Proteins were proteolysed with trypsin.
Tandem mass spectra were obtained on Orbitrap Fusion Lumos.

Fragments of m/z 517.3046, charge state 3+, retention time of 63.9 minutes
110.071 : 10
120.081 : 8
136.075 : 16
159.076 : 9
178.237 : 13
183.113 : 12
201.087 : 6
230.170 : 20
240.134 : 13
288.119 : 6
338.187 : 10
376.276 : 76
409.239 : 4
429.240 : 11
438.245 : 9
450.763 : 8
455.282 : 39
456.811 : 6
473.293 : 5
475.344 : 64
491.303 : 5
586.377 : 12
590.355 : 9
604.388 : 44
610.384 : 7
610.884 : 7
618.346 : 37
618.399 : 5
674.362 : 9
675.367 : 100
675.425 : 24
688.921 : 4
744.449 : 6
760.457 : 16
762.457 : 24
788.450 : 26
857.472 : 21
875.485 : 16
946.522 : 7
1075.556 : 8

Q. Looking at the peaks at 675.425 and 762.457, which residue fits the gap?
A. Measured gap 87.032 versus residue mass 87.032: a match to serine (S).

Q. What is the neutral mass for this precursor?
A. The calculation (m/z − 1.00728) × 3 returns 1548.892 Da.

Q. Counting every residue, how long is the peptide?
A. It contains 11 residues.

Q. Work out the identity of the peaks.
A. 376.28 -> y(1) | 475.34 -> y(2) | 604.39 -> y(3) | 675.43 -> y(4) | 762.46 -> y(5) | 455.28 -> b(3) | 618.35 -> b(4) | 675.37 -> b(5) | 788.45 -> b(6) | 875.49 -> b(7) | 946.52 -> b(8) | 1075.56 -> b(9) | 586.38 -> y(3)-H2O | 744.45 -> y(5)-H2O | 857.47 -> b(7)-H2O | 590.36 -> a(4) | 760.46 -> a(6) | 159.08 -> int SA | 201.09 -> int AE | 288.12 -> int SAE | 136.08 -> Imm-Y | 230.17 -> cleaved tag

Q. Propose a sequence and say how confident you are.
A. (+229.16)-GPAYGLSAEVK(+229.16)
Match confidence: 99%